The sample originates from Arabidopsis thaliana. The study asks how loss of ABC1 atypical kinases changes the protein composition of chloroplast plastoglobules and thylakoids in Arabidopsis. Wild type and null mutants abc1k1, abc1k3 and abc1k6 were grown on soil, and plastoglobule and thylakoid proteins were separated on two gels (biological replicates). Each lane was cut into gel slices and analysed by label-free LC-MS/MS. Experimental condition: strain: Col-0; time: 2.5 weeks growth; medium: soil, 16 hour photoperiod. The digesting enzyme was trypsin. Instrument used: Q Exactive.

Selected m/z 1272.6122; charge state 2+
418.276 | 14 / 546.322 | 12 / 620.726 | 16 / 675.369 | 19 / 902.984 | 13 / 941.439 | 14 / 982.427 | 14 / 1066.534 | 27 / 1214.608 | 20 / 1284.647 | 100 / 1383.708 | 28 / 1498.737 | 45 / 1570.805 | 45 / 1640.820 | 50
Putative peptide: STLNGTDTNAADVAFDYIEQALSK
Probability: 90%
Next best: -
PTMs: none
Cleavages seen: 7 of 23
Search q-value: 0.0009
Identified fragments: 1284.647 = y11+, 1640.820 = y15+, 1498.737 = y13+, 1383.708 = y12+, 1066.534 = y9+, 675.369 = y6+, 546.322 = y5+